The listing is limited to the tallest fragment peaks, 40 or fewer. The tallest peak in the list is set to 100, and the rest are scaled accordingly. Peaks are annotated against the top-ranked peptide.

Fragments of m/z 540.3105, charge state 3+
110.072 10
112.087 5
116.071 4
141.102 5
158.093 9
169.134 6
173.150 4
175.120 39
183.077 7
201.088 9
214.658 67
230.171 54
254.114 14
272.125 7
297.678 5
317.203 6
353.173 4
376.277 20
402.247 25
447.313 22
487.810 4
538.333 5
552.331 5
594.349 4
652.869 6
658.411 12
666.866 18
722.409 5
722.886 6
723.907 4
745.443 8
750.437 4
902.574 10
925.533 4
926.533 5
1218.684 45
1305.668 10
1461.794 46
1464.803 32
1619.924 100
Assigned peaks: 112.09 immonium R-NH3 | 158.09 y(1)-NH3+ | 175.12 y(1)+ | 230.17 cleaved tag | 317.20 b(1)+ | 402.25 y(3)+ | 902.57 b(4)+
Sequence: (tmt)-SVK(tmt)EAEDNIR
Certainty: 0.90
Close rivals: none
Molecular formula: C63[13C]8H121N17[15N]2O23 | Precursor error: +0.3 ppm | Share of listed intensity explained: 23% | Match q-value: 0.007

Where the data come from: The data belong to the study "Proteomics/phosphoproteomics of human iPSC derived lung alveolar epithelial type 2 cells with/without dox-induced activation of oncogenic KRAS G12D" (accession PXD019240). Sample species: Homo sapiens. Conditions of this sample: strain: iPSC line with NKX2-1 GFP and SFTPC tdTomato reporters; material: iPSC-derived alveolar epithelial type 2 cells; genotype: doxycycline-inducible KRAS G12D in AAVS1; extract: whole proteome; tmt mix: doxycycline vs vehicle. Cleaved with trypsin. Measurements were performed with Q Exactive HF-X as the instrument. Processing: isotope clusters collapsed and converted to charge 1; other peaks left as measured.